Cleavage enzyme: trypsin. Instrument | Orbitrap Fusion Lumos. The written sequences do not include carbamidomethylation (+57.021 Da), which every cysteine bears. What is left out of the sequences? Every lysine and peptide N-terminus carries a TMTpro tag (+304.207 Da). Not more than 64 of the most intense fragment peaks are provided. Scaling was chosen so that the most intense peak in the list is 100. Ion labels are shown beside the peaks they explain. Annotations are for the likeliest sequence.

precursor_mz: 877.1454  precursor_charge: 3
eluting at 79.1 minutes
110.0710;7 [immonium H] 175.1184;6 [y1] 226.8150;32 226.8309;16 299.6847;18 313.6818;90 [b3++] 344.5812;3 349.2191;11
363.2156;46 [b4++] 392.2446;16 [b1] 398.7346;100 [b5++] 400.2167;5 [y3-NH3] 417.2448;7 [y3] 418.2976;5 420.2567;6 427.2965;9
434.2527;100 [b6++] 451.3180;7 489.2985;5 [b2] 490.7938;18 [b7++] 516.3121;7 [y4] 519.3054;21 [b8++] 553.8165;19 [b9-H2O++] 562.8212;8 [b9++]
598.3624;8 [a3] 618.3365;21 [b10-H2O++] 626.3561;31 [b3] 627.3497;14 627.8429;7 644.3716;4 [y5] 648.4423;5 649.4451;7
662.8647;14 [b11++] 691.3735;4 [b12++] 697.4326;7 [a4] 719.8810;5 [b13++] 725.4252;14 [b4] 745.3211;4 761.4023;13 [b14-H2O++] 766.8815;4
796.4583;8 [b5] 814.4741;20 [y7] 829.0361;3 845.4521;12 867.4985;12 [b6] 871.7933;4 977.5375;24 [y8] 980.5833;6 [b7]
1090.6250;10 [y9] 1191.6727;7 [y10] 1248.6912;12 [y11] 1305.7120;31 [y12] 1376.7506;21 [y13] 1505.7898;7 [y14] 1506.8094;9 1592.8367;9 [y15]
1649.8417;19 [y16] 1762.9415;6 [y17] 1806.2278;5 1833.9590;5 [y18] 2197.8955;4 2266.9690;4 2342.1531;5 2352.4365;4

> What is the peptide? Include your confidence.
SPHVAALGSEAGGTLYGLQVLER - high, 99%

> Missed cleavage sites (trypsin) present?
Missed cleavages: none.

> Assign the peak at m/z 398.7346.
The identity of the m/z 398.7346 peak is b5++: the first 5 residues (SPHVA), charge 2+.

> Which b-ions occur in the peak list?
b1, b2, b3, b4, b5, b6, b7, b8, b9, b11, b12 and b13.

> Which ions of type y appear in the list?
y1, y3, y4, y5, y7, y8, y9, y10, y11, y12, y13, y14, y15, y16, y17 and y18.